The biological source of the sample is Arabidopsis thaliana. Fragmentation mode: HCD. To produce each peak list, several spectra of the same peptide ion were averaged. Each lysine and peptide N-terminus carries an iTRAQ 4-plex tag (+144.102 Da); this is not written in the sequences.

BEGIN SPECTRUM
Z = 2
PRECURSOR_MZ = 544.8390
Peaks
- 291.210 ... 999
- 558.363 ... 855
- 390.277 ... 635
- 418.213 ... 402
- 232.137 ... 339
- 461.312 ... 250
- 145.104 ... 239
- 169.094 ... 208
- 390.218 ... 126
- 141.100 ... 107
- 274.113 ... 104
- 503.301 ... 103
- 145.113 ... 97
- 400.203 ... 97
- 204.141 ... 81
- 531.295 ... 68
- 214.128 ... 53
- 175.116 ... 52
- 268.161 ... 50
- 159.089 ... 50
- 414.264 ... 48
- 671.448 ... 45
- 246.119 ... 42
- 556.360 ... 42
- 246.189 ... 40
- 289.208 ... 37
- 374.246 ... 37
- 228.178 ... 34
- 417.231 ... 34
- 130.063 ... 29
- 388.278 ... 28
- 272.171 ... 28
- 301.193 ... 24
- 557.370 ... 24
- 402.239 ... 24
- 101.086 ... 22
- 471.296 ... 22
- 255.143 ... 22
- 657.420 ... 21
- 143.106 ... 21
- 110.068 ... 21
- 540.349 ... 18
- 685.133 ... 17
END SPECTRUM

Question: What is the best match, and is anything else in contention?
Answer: SWIPAVK
Estimated probability: 99%

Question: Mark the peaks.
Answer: 291.210 = y1; 390.277 = y2; 461.312 = y3; 558.363 = y4; 671.448 = y5; 232.137 = b1; 418.213 = b2; 531.295 = b3; 540.349 = y4-H2O; 400.203 = b2-H2O; 204.141 = a1; 390.218 = a2; 503.301 = a3; 141.100 = internal PA-CO; 169.094 = internal PA; 268.161 = internal PAV; 159.089 = imm. W; 145.104 = whole tag